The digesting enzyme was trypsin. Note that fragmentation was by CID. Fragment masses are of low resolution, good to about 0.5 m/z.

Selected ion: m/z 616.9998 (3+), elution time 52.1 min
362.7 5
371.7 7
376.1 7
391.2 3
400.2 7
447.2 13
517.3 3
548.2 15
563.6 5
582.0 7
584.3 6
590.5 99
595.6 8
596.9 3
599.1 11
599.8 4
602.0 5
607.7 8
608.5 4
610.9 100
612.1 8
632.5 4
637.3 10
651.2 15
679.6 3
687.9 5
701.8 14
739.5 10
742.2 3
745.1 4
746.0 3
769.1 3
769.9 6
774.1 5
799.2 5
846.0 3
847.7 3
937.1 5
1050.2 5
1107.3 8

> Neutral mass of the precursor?
1847.978 Da = 3 × (m/z − 1.00728).

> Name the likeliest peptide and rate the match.
[+229.1629]-ETAENYLGH[+57.0215]TAK[+229.1629], high

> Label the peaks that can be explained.
376.1 y1+ +K[+229.1629], 447.2 y2+ +A, 548.2 y3+ +T, 742.2 y4+ +H[+57.0215], 371.7 y4++, 799.2 y5+ +G, 400.2 y5++, 774.1 b5+, 937.1 b6+ +Y, 1050.2 b7+ +L, 1107.3 b8+ +G, 651.2 b9++ +H[+57.0215], 701.8 b10++ +T, 610.9 p-H2O+++

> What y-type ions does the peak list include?
y1, y2, y3, y4 and y5.

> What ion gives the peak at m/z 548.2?
Peak at m/z 548.2, assigned y3+: the last 3 residues (TAK), charge 1+.

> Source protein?
Stress-70 protein, mitochondrial (Hspa9, P38647), residues 176 to 187.

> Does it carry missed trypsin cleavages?
Zero missed sites.